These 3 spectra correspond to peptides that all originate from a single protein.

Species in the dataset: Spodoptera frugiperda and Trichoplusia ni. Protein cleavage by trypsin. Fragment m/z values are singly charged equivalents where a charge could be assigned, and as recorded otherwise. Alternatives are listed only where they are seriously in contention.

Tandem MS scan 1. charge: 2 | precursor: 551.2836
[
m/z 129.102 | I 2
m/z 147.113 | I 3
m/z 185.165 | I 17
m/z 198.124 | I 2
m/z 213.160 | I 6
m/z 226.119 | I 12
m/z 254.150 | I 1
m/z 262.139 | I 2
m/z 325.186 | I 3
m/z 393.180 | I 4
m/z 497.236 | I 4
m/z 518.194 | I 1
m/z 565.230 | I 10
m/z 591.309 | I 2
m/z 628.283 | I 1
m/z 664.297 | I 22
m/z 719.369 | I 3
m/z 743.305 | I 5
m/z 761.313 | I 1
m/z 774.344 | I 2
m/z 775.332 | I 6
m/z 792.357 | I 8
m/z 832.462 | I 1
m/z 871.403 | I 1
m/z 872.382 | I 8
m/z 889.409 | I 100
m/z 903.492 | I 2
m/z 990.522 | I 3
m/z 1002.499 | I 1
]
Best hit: VLPQVGDMDK
P(correct): 0.99
Explained peaks: 889.409 -> y8, 664.297 -> y6, 185.165 -> a2, 226.119 -> internal PQ, 565.230 -> y5, 872.382 -> y8-NH3, 792.357 -> y7, 775.332 -> y7-NH3, 213.160 -> b2, 497.236 -> internal PQVGD, 393.180 -> y3, 325.186 -> internal PQV, 147.113 -> y1, 774.344 -> y7-H2O, 198.124 -> internal PQ-CO, 262.139 -> y2, 129.102 -> y1-H2O, 1002.499 -> y9, 871.403 -> y8-H2O

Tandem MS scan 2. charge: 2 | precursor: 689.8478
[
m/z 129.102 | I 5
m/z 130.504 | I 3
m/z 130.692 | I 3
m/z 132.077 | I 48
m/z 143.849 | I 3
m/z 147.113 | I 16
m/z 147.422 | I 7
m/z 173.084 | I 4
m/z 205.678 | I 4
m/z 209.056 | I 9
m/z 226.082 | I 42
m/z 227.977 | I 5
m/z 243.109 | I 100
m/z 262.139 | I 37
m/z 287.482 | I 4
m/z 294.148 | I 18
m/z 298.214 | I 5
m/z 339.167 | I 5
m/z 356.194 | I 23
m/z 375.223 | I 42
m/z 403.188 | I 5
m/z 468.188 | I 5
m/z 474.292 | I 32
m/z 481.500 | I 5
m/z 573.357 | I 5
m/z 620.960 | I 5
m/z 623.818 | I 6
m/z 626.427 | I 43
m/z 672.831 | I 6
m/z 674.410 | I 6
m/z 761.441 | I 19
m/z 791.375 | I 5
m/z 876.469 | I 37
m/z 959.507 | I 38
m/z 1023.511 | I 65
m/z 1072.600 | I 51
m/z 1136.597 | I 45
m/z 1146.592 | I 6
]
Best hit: NQIM(+15.99)DSTVVLDK
P(correct): 0.99
Explained peaks: 243.109 -> b2, 1023.511 -> y9, 1136.597 -> y10, 375.223 -> y3, 226.082 -> b2-NH3, 959.507 -> y9-CH4SO, 876.469 -> y8, 262.139 -> y2, 474.292 -> y4, 356.194 -> b3, 761.441 -> y7, 147.113 -> y1, 674.410 -> y6, 623.818 -> y11-H2O²⁺, 573.357 -> y5, 129.102 -> y1-H2O, 339.167 -> b3-NH3

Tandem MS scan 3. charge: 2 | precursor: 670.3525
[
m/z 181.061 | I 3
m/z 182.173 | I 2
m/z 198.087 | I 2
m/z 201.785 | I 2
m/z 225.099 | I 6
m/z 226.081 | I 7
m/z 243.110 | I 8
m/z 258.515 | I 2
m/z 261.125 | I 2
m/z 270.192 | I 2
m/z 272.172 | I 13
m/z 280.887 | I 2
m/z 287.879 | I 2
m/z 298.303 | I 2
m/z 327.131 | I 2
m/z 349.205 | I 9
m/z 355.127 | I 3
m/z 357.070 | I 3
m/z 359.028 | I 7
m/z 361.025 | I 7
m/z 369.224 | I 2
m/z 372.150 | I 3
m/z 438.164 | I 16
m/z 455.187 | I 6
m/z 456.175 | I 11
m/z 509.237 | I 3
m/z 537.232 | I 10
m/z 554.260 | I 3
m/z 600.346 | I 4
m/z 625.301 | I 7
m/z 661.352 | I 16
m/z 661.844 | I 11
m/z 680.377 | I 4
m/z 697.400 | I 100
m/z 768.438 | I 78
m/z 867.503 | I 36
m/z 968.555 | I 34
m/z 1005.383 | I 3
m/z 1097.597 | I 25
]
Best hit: QNETVAPPVAASR
P(correct): 0.99
Explained peaks: 697.400 -> y7, 768.438 -> y8, 867.503 -> y9, 968.555 -> y10, 1097.597 -> y11, 661.352 -> p-H2O²⁺, 661.844 -> p-NH3²⁺, 456.175 -> b4-NH3, 349.205 -> y7²⁺, 243.110 -> b2, 625.301 -> b6-H2O, 226.081 -> b2-NH3, 225.099 -> b2-H2O, 455.187 -> b4-H2O, 600.346 -> y6, 680.377 -> y7-NH3, 355.127 -> b3-NH3, 554.260 -> b5-H2O, 372.150 -> b3

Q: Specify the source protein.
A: Inner centromere protein A isoform X1 (LOC113502905, A0A7E5WIE1, Trichoplusia ni).

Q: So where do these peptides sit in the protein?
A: QNETVAPPVAASR (255-267), VLPQVGDMDK (401-410), NQIMDSTVVLDK (453-464).

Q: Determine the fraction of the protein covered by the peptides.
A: Covered residues: 35/873 (4%).